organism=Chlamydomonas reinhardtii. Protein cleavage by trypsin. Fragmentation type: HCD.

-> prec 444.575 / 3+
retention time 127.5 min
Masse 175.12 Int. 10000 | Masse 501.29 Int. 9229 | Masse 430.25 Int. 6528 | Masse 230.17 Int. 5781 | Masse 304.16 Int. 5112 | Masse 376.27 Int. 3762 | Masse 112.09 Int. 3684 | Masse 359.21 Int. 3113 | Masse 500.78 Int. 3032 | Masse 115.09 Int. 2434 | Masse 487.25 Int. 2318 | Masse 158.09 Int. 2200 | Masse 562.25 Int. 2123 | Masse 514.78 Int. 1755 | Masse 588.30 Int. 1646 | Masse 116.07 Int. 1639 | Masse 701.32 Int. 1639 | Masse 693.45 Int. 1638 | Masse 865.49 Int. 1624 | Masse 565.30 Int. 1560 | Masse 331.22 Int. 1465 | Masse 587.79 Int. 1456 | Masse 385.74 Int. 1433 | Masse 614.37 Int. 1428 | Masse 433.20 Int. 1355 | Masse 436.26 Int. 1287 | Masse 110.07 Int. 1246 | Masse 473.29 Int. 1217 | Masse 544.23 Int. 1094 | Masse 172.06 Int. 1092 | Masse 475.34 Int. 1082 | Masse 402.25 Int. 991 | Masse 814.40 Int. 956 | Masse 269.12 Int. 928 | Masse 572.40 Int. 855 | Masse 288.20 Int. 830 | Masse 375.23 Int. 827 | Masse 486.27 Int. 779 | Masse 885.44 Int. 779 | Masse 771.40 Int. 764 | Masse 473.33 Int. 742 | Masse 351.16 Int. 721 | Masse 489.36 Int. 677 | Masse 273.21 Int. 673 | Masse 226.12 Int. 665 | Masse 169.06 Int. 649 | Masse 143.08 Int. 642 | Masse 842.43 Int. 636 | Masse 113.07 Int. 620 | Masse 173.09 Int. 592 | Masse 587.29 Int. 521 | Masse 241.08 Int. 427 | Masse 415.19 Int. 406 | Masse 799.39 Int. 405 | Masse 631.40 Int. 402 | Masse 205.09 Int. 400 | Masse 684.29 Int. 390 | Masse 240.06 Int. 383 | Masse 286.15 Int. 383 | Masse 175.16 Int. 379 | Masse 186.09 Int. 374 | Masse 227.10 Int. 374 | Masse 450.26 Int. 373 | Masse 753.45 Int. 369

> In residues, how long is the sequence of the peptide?
9 residues long.

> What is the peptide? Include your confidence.
(+229.16)-EAALREEER (0.99)

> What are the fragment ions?
mz,ion
112.09,imm. R-NH3
115.09,internal AA-CO
143.08,internal AA
158.09,y1-NH3
175.12,y1
230.17,whole tag
286.15,y2-H2O
304.16,y2
331.22,a1
351.16,y5-NH3++
359.21,b1
385.74,b5++
402.25,a2
415.19,y3-H2O
430.25,b2
433.20,y3
450.26,b6++
473.29,a3
487.25,y8++
501.29,b3
514.78,b7++
544.23,y4-H2O
562.25,y4
614.37,b4
701.32,y5-NH3
753.45,b5-NH3
814.40,y6-NH3
885.44,y7-NH3

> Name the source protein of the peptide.
Uncharacterized protein (CHLRE_10g458600v5, A0A2K3DBQ1), residues 69 to 77.

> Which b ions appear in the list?
b1, b2, b3, b4, b5, b6 and b7.

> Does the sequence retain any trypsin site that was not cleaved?
1 found, after R5.

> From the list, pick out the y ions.
y1, y2, y3, y4 and y8.